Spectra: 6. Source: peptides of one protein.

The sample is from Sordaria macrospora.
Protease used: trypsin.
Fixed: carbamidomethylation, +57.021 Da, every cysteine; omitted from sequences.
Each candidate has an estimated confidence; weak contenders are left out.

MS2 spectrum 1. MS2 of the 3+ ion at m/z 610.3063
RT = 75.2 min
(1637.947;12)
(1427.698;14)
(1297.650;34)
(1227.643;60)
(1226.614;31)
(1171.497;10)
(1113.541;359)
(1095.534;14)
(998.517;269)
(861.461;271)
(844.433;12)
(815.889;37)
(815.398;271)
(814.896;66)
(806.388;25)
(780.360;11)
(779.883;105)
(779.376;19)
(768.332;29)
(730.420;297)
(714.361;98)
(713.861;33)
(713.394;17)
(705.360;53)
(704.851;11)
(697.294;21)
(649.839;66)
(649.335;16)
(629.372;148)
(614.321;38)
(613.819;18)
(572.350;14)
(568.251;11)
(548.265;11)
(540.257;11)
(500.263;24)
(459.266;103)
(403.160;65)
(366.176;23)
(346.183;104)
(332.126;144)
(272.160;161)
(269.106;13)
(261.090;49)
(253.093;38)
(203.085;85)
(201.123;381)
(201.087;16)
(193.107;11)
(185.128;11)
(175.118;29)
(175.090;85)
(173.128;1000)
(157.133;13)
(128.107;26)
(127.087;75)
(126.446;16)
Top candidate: SLAMEAIDHMTGLLGNR
Reliability: 99%
Other candidates: none found
Labelled peaks: 175.118 (y1), 346.183 (y3), 459.266 (y4), 572.350 (y5), 629.372 (y6), 730.420 (y7), 861.461 (y8), 998.517 (y9), 1113.541 (y10), 1226.614 (y11), 613.819 (y11++), 1297.650 (y12), 649.335 (y12++), 713.861 (y13++), 779.376 (y14++), 814.896 (y15++), 201.123 (b2), 272.160 (b3), 713.394 (y7-NH3), 844.433 (y8-NH3), 1095.534 (y10-H2O), 548.265 (y10-H2O++), 704.851 (y13-H2O++), 806.388 (y15-NH3++), 173.128 (a2), 157.133 (int(LA-CO)), 175.090 (int(AM-CO)), 185.128 (int(LA)), 201.087 (int(EA)), 203.085 (int(AM)), 253.093 (int(DH)), 261.090 (int(ME)), 269.106 (int(HM)), 332.126 (int(AME)), 366.176 (int(IDH))

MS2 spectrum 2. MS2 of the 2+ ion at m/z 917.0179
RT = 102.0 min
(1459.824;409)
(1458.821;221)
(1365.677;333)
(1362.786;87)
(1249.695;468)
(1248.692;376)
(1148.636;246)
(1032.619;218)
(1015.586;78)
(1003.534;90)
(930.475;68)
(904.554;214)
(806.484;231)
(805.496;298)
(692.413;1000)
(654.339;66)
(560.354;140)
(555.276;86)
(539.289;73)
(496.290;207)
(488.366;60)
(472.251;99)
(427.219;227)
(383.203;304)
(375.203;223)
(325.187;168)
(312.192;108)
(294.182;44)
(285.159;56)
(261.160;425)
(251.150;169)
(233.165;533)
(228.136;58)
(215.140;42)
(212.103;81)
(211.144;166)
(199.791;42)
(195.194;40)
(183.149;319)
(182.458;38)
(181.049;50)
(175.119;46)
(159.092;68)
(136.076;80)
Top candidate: FLNPITDGAVLPVLHLN
Reliability: 99%
Other candidates: none found
Labelled peaks: 383.203 (y3), 496.290 (y4), 692.413 (y6), 805.496 (y7), 904.554 (y8), 1032.619 (y10), 1248.692 (y12), 1458.821 (y14), 261.160 (b2), 375.203 (b3), 472.251 (b4), 228.136 (y2-H2O), 1015.586 (y10-NH3), 233.165 (a2), 183.149 (int(PI-CO)), 211.144 (int(PI)), 212.103 (int(NP)), 215.140 (int(IT)), 251.150 (int(LH)), 294.182 (int(PIT-H2O)), 312.192 (int(PIT)), 325.187 (int(LNP)), 427.219 (int(PITD)), 555.276 (int(PITDGA)), 560.354 (int(PVLHL)), 1249.695 (y12 M+1)

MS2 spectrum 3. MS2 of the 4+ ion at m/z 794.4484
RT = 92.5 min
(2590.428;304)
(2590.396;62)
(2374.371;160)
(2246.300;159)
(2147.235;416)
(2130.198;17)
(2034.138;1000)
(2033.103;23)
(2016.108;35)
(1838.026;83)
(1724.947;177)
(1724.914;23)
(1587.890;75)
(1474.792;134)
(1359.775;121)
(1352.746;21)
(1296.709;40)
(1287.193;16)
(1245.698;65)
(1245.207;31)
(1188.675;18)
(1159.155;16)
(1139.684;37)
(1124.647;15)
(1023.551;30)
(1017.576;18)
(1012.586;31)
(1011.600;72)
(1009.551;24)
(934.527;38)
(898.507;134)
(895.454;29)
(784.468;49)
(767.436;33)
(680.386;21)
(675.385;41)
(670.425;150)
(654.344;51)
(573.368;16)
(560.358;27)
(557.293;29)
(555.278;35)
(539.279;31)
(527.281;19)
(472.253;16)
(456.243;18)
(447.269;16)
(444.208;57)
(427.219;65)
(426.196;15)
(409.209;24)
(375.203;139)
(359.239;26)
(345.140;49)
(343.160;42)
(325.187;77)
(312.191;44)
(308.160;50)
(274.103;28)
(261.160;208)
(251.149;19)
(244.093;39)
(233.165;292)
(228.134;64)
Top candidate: FLNPITDGAVLPVLHLN(+0.98)GYKINNPTILAR
Reliability: 99%
Other candidates: none found
Labelled peaks: 359.239 (y3), 573.368 (y5), 670.425 (y6), 784.468 (y7), 898.507 (y8), 1011.600 (y9), 1139.684 (y10), 1359.775 (y12), 680.386 (y12++), 1474.792 (y13), 1724.947 (y15), 1838.026 (y16), 2034.138 (y18), 1017.576 (y18++), 2147.235 (y19), 2246.300 (y20), 1159.155 (y21++), 2374.371 (y22), 1245.207 (y23++), 2590.428 (y24), 261.160 (b2), 375.203 (b3), 472.253 (b4), 1587.890 (b15), 767.436 (y7-NH3), 2016.108 (y18-H2O), 2130.198 (y19-NH3), 1287.193 (y24-NH3++), 1009.551 (b19-H2O++), 233.165 (a2), 228.134 (int(LN)), 244.093 (int(DGA)), 251.149 (int(LH)), 274.103 (int(TDG)), 312.191 (int(PIT)), 325.187 (int(LNP)), 343.160 (int(DGAV)), 345.140 (int(TDGA)), 427.219 (int(PITD)), 447.269 (int(PVLH)), 555.278 (int(PITDGA)), 560.358 (int(PVLHL)), 675.385 (int(PVLHLN(+0.98))), 1245.698 (y23++ M+1)

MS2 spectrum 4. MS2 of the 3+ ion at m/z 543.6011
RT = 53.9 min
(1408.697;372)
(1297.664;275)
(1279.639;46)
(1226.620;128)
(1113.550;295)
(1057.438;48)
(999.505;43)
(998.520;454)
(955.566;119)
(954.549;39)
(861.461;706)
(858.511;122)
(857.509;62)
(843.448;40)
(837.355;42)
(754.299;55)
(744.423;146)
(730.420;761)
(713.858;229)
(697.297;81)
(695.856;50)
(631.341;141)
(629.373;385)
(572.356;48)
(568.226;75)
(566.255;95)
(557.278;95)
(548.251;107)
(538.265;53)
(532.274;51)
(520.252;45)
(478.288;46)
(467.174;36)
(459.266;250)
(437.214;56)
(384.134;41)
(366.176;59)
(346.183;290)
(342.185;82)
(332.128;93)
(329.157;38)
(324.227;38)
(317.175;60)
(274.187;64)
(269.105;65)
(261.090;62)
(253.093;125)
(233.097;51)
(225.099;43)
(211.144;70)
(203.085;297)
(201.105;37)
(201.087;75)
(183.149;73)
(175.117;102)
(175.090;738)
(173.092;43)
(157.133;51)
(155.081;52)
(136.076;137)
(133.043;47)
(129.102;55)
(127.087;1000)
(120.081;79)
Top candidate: AMEAIDHMTGLLGNR
Reliability: 99%
Other candidates: none found
Labelled peaks: 175.117 (y1), 346.183 (y3), 459.266 (y4), 572.356 (y5), 629.373 (y6), 730.420 (y7), 861.461 (y8), 998.520 (y9), 1113.550 (y10), 557.278 (y10++), 1226.620 (y11), 1297.664 (y12), 713.858 (y13++), 203.085 (b2), 332.128 (b3), 1057.438 (b10), 329.157 (y3-NH3), 843.448 (y8-H2O), 1408.697 (y13-H2O), 175.090 (a2), 173.092 (int(EA-CO)), 201.087 (int(EA)), 225.099 (int(DH-CO)), 233.097 (int(MT)), 253.093 (int(DH)), 261.090 (int(ME)), 269.105 (int(HM)), 366.176 (int(IDH)), 384.134 (int(DHM)), 437.214 (int(AIDH))

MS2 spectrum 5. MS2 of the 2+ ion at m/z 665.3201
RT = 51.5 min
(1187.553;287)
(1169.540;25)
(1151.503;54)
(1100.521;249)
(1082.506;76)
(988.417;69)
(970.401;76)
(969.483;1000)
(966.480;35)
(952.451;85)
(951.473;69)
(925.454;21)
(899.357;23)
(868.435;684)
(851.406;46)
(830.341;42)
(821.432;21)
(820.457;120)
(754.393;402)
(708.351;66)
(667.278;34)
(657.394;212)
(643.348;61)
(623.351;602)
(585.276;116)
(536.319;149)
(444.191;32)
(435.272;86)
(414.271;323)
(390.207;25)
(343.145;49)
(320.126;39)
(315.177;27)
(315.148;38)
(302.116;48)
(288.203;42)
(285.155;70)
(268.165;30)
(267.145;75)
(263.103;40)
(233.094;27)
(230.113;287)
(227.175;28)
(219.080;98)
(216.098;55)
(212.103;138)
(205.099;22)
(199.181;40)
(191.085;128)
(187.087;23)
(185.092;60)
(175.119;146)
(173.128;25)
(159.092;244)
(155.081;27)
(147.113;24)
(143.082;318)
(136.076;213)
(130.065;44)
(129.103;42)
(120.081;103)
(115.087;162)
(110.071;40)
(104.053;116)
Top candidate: AASMTNMSTFLR
Reliability: 99%
Other candidates: none found
Labelled peaks: 175.119 (y1), 288.203 (y2), 435.272 (y3), 536.319 (y4), 623.351 (y5), 754.393 (y6), 868.435 (y7), 969.483 (y8), 1100.521 (y9), 1187.553 (y10), 143.082 (b2), 230.113 (b3), 851.406 (y7-NH3), 951.473 (y8-H2O), 952.451 (y8-NH3), 1082.506 (y9-H2O), 1169.540 (y10-H2O), 585.276 (y10-H2O++), 212.103 (b3-H2O), 343.145 (b4-H2O), 444.191 (b5-H2O), 115.087 (a2), 191.085 (int(SM-CO)), 205.099 (int(MT-CO)), 216.098 (int(TN)), 219.080 (int(SM)), 233.094 (int(MT)), 302.116 (int(SMT-H2O)), 320.126 (int(SMT)), 104.053 (imm(M)), 120.081 (imm(F))

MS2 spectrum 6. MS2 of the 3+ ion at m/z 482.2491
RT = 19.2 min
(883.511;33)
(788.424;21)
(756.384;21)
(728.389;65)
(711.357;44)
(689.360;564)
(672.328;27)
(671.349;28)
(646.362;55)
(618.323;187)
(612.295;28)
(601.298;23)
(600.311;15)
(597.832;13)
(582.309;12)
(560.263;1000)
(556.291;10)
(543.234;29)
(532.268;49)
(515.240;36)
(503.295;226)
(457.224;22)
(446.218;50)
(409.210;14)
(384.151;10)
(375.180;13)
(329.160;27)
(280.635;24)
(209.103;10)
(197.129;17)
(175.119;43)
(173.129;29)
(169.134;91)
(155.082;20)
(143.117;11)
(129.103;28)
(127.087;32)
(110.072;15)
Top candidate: RMSANPVAN(+0.98)GGTIR
Reliability: 99%
Other candidates: none found
Labelled peaks: 175.119 (y1), 503.295 (y5), 618.323 (y6), 689.360 (y7), 788.424 (y8), 375.180 (b3), 446.218 (b4), 560.263 (b5), 280.635 (b5++), 329.160 (b6++), 756.384 (b7), 600.311 (y6-H2O), 601.298 (y6-NH3), 671.349 (y7-H2O), 672.328 (y7-NH3), 543.234 (b5-NH3), 532.268 (a5), 728.389 (a7), 169.134 (int(PV-CO)), 197.129 (int(PV))

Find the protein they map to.
Phosphoketolase (SMACR_06396, A0A8S8ZI62).

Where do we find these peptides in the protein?
FLNPITDGAVLPVLHLN (209-225), FLNPITDGAVLPVLHLNGYKINNPTILAR (209-237), RMSANPVANGGTIR (376-389), AASMTNMSTFLR (412-423), SLAMEAIDHMTGLLGNR (757-773), AMEAIDHMTGLLGNR (759-773).

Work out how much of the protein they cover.
72 out of 827 residues (9%).